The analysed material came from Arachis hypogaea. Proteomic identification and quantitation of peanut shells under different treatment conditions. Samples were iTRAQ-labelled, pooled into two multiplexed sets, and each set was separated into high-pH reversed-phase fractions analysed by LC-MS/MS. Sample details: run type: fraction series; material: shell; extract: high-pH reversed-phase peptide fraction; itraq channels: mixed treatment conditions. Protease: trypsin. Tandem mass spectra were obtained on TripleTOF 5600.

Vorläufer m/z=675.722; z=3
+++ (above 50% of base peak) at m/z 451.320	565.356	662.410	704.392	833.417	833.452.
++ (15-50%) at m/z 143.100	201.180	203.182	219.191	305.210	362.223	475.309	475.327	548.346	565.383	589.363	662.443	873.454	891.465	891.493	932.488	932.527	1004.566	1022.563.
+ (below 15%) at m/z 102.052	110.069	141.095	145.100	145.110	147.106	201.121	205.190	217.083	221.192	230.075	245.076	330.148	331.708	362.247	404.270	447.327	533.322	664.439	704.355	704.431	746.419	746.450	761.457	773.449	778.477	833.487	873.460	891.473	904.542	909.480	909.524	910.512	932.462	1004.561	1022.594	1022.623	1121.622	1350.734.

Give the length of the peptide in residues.
It contains 13 residues.

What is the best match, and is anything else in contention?
(itraq8)-VETSTSLVLEPNK(itraq8), probability 0.99

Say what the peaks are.
451.320: y1, 565.356: y2, 662.410: y3, 331.708: y3(2+), 904.542: y5, 533.322: b2, 909.480: b6, 1022.563: b7, 1121.622: b8, 773.449: y4-H2O, 891.473: b6-H2O, 1004.561: b7-H2O, 305.210: whole tag